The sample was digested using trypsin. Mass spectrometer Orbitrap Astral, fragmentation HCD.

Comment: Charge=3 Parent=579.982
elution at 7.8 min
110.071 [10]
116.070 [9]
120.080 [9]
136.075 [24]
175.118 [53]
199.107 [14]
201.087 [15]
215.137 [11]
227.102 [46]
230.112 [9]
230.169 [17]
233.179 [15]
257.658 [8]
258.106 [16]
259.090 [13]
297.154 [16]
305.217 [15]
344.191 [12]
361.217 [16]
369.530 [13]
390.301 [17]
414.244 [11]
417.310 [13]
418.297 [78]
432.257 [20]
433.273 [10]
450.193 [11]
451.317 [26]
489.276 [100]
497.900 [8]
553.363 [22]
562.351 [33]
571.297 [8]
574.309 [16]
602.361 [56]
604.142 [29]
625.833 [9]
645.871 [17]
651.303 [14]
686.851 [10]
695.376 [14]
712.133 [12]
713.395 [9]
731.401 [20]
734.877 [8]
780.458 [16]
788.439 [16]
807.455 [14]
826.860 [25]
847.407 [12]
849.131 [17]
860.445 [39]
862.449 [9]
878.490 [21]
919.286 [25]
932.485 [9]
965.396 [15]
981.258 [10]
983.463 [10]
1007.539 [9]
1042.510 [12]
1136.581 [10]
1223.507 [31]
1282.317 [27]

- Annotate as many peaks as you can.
  y1 +R	175.118
y3 +SV	361.217
y4 +A	432.257
y5 +G	489.276
y6 +I	602.361
y7 +E	731.401
y8 +E	860.445
b1 +(tmtpro)-L	418.297
b4 +YPE	807.455
b5 +A	878.490
b6 +E	1007.539
b7 +E	1136.581
y3-NH3	344.191
y4-H2O	414.244
y7-H2O	713.395
y10-H2O	1042.510
a1	390.301
a2	553.363
prec-NH3(3+)	574.309
internal-PE-CO	199.107
internal-EA	201.087
internal-PE	227.102
internal-EE	259.090
Imm-Y	136.075

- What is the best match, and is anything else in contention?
  (tmtpro)-LYPEAEEIGASVR
Confidence: high

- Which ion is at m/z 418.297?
  The m/z 418.297 peak is b1, meaning the first residue (L), charge 1+.

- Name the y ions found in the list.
  y1, y3, y4, y5, y6, y7 and y8.

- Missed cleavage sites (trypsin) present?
  No.